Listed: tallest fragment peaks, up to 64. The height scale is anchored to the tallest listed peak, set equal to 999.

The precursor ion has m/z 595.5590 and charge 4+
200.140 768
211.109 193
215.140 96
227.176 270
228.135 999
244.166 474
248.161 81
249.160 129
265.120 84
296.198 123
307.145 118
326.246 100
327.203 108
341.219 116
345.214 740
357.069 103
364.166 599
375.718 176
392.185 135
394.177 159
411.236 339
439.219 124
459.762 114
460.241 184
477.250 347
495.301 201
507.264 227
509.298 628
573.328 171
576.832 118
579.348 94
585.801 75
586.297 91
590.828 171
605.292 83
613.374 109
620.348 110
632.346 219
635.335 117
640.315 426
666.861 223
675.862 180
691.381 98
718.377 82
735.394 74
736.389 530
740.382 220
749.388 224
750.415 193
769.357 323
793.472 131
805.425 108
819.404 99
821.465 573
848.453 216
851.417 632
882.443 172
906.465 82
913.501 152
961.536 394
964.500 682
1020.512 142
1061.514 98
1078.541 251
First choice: RLEITHAPVYTSELEYIGC[+57.0215]K (confidence 0.99)
Chemical formula: C106H167N27O33S; Cleavages seen: 12 of 19; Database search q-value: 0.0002; From protein: Sulfhydryl oxidase (LOC113521597, A0ABM3MMB4); Location: 380-399; Order not fixed by the main ion series: R1-T5, T11-E13, C19-K20
Ion assignments: 307.15 [y2], 364.17 [y3], 477.25 [y4], 640.32 [y5], 769.36 [y6], 882.44 [y7], 613.37 [b5], 375.72 [b6++], 821.47 [b7], 411.24 [b7++], 459.76 [b8++], 509.30 [b9++], 590.83 [b10++], 749.39 [b13++], 632.35 [b11-H2O++], 675.86 [b12-H2O++], 740.38 [b13-H2O++], 793.47 [a7]

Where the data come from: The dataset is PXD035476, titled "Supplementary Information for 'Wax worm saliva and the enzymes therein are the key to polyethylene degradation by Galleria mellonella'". organism=Galleria mellonella. Saliva diluted in Tris-Cl/NaCl/DTT/glycerol buffer; tryptic peptides separated on Easy-nLC 1000 with PepMap C18 (15 cm), 60 min gradient; Q Exactive HF, data-dependent top-15 HCD, positive mode; Sequest/Proteome Discoverer search. The sample: material: saliva; time: larva; medium: beeswax. Proteins were cut into peptides with trypsin. Tandem mass spectra were obtained on Q Exactive HF.